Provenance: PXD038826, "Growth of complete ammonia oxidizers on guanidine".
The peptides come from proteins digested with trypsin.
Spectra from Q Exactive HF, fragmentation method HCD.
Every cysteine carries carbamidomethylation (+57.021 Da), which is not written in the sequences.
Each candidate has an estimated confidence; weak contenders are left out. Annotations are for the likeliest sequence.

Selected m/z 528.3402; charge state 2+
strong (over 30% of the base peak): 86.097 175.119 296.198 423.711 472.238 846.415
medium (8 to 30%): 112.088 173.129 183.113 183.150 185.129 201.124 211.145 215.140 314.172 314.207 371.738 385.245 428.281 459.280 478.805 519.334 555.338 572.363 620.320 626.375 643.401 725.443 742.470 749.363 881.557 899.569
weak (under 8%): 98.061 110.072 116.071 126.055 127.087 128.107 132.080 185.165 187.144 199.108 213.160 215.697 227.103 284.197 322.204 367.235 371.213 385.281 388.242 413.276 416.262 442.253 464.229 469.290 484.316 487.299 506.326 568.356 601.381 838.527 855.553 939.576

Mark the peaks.
y1 +R (175.119); y3 +GR (388.242); y4 +A (459.280); y5 +L (572.363); y6 +A (643.401); y6++ (322.204); y7 +V (742.470); y7++ (371.738); y8 +I (855.553); y8++ (428.281); y9++ +T (478.805); b2 +VT (201.124); b3 +I (314.207); b4 +V (413.276); b5 +A (484.316); b9 (881.557); y3-NH3 (371.213); y4-NH3 (442.253); y5-NH3 (555.338); y6-NH3 (626.375); y8-NH3 (838.527); y9-NH3 (939.576); b2-H2O (183.113); b3-H2O (296.198); a2 (173.129); a4 (385.281); p-H2O++ (519.334); int(AL) (185.129); int(IV-CO) (185.165); int(TI-CO) (187.144); int(IV) (213.160); int(TI) (215.140); int(IVA) (284.197); int(TIVA) (385.245); imm(L/I) (86.097); imm(R-NH3) (112.088)

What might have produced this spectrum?
VTIVALAGRR
Assignment confidence: 0.99
Further peaks fit a co-eluting peptide: LPPEGVAMSR (2+, m/z 528.78): b2 (211.145); y4 (464.229); y6 (620.320); y7 (749.363); y8 (846.415)